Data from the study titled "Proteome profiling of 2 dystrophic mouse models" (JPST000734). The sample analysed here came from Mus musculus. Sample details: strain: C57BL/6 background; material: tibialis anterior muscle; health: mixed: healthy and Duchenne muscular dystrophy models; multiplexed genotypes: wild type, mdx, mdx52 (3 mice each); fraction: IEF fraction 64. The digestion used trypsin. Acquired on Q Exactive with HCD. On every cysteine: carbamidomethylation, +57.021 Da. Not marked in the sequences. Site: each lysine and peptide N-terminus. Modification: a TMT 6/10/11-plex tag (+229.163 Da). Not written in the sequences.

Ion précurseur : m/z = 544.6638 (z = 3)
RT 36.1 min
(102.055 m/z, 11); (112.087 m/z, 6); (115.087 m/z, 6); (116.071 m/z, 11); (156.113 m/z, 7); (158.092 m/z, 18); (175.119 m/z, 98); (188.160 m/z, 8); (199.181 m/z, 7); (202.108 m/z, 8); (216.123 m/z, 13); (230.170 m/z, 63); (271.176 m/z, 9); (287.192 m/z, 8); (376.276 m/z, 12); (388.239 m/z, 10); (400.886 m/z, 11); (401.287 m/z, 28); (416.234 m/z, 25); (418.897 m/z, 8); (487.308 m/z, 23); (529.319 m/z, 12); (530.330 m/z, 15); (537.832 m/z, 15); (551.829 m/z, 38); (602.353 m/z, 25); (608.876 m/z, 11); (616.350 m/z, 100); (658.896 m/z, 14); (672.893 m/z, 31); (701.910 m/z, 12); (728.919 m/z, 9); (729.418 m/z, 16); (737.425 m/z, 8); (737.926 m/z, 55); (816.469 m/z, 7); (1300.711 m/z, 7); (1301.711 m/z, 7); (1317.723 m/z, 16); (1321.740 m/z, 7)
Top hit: GELSKEELIR
Match confidence: 99%
Alternatives: none close
Formula: C66[13C]8H128N16[15N]2O22
Calculated mass: 1630.9660 Da
Mass error: +2.2 ppm
Backbone bonds with an ion: 9 of 9
Measured neutral mass: 1630.970 Da
Peptide ends: one end was not made by the enzyme
Order not fixed by the main ion series: none
Annotation:
(102.055 m/z, 11) = immonium E; (112.087 m/z, 6) = immonium R-NH3; (115.087 m/z, 6) = ?; (116.071 m/z, 11) = ?; (156.113 m/z, 7) = ?; (158.092 m/z, 18) = y1-NH3; (175.119 m/z, 98) = y1; (188.160 m/z, 8) = ?; (199.181 m/z, 7) = ?; (202.108 m/z, 8) = ?; (216.123 m/z, 13) = ?; (230.170 m/z, 63) = whole tag; (271.176 m/z, 9) = y2-NH3; (287.192 m/z, 8) = b1; (376.276 m/z, 12) = ?; (388.239 m/z, 10) = a2; (400.886 m/z, 11) = ?; (401.287 m/z, 28) = y3; (416.234 m/z, 25) = b2; (418.897 m/z, 8) = ?; (487.308 m/z, 23) = b5²⁺; (529.319 m/z, 12) = b3; (530.330 m/z, 15) = y4; (537.832 m/z, 15) = ?; (551.829 m/z, 38) = b6²⁺; (602.353 m/z, 25) = ?; (608.876 m/z, 11) = y8²⁺; (616.350 m/z, 100) = b4; (658.896 m/z, 14) = ?; (672.893 m/z, 31) = b8²⁺; (701.910 m/z, 12) = ?; (728.919 m/z, 9) = ?; (729.418 m/z, 16) = ?; (737.425 m/z, 8) = ?; (737.926 m/z, 55) = ?; (816.469 m/z, 7) = ?; (1300.711 m/z, 7) = ?; (1301.711 m/z, 7) = ?; (1317.723 m/z, 16) = ?; (1321.740 m/z, 7) = ?